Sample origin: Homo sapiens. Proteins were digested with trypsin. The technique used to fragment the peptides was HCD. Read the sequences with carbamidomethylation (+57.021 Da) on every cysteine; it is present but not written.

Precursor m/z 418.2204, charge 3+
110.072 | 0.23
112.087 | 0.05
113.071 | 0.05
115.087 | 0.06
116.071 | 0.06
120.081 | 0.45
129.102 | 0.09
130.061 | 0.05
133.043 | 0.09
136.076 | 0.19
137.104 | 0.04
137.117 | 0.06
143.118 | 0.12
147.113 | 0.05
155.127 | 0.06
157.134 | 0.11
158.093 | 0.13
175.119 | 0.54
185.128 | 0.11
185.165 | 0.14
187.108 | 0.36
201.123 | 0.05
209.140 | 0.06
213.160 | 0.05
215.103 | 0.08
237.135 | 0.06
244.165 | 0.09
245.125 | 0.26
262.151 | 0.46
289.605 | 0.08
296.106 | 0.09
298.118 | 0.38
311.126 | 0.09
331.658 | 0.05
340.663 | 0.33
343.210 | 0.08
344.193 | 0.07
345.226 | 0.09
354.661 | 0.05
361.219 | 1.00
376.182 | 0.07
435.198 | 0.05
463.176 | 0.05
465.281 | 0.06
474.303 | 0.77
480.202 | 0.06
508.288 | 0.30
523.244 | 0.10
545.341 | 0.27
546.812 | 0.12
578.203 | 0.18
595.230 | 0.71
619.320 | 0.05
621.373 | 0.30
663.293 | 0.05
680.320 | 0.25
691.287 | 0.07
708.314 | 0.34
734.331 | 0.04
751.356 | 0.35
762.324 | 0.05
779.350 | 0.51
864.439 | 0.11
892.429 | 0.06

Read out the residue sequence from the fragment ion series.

Precursor at m/z 418.2204 and 3+, hence neutral mass 1251.639 Da.

y ladder as read from the C-terminus, with water plus a proton (19.018) as the base:
y1 175.119: +156.101 = R
y2 262.151: +87.032 = S
y3 361.219: +99.068 = V
y4 474.303: +113.084 = L/I
y5 545.341: +71.038 = A
The whole peptide (MH+) lies 707.31 above the last y ion, matching a gap, not read here

b ions read from the N-terminal end; the starting point is a proton (1.007):
b(n) 480.202: +479.195 = a gap, not read here
b(n) 595.230: +115.028 = D
b(n) 708.314: +113.084 = L/I
b(n) 779.350: +71.036 = A
b(n) 892.429: +113.079 = L/I
From the last b ion to the whole peptide (MH+ - H2O): 342.21 = a gap, not read here

So far the sequence reads [gap 479.195]DLALVSR, with masses in place of the unread parts. Leu and Ile weigh the same, so both are written L.

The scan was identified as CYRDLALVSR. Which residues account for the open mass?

479.195: C(+57.02)YR, 479.195 by calculation
The whole peptide comes to 1251.639 Da, against 1251.639 measured.

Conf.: very high, 99%
Interpreted peaks: 112.09 -> immonium R-17; 133.04 -> a1; 136.08 -> immonium Y; 157.13 -> LA-28 internal; 158.09 -> y1-17; 175.12 -> y1; 185.13 -> LA internal; 185.17 -> LV-28 internal; 187.11 -> VS internal; 213.16 -> LV internal; 245.13 -> y2-17; 262.15 -> y2; 289.61 -> b4-17(2+); 296.11 -> a2; 298.12 -> b4(2+); 343.21 -> y3-18; 344.19 -> y3-17; 354.66 -> b5(2+); 361.22 -> y3; 435.20 -> YRD internal; 463.18 -> b3-17; 465.28 -> y8(2+); 474.30 -> y4; 480.20 -> b3; 545.34 -> y5; 546.81 -> y9(2+); 578.20 -> b4-17; 595.23 -> b4; 680.32 -> a5; 691.29 -> b5-17; 708.31 -> b5; 751.36 -> a6; 762.32 -> b6-17; 779.35 -> b6; 864.44 -> a7; 892.43 -> b7